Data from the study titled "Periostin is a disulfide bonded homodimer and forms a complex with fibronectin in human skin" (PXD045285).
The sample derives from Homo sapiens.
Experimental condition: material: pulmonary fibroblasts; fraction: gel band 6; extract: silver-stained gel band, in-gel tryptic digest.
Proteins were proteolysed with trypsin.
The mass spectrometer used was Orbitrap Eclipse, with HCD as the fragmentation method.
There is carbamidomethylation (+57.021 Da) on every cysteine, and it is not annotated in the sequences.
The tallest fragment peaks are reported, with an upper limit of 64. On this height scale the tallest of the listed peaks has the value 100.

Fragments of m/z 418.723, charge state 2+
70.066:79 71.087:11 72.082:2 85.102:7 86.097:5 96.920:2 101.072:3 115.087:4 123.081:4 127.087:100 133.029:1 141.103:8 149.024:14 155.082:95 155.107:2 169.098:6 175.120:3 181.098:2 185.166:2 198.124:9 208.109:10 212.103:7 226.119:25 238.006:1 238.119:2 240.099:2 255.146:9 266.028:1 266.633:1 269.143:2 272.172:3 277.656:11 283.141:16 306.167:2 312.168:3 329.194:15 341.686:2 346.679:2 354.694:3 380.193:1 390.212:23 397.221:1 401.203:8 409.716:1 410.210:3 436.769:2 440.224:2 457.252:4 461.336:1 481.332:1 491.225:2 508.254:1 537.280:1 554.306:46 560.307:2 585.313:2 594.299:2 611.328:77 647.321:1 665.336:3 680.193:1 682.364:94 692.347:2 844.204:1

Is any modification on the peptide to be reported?
No reportable modification.

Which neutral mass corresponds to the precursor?
First m/z − 1.00728, then × 2: 835.431 Da.

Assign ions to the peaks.
y1 +R at 175.120, y2 +P at 272.172, y3 +G at 329.194, y4 +Q at 457.252, y5 +P at 554.306, y5++ at 277.656, y6 +G at 611.328, y6++ at 306.167, y7 +A at 682.364, y7++ at 341.686, y8++ +P at 390.212, b2 +GP at 155.082, b3 +A at 226.119, b4 +G at 283.141, b5 +P at 380.193, b6 +Q at 508.254, y2-NH3 at 255.146, y3-NH3 at 312.168, y4-NH3 at 440.224, y5-NH3 at 537.280, y5-NH3++ at 269.143, y6-NH3 at 594.299, y7-NH3 at 665.336, b3-H2O at 208.109, b6-NH3 at 491.225, a2 at 127.087, a3 at 198.124, precursor-H2O++ at 409.716, precursor-NH3++ at 410.210, int. PA-CO at 141.103, int. PA at 169.098, immonium P at 70.066, immonium Q at 101.072

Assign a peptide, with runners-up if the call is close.
1. GPAGPQGPR (prob. 99%)

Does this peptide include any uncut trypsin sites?
No.

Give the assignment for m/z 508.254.
The peak at m/z 508.254 belongs to b6, i.e. the first 6 residues (GPAGPQ), charge 1+.

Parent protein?
Collagen alpha-1(I) chain (COL1A1, P02452), residues 1085 to 1093.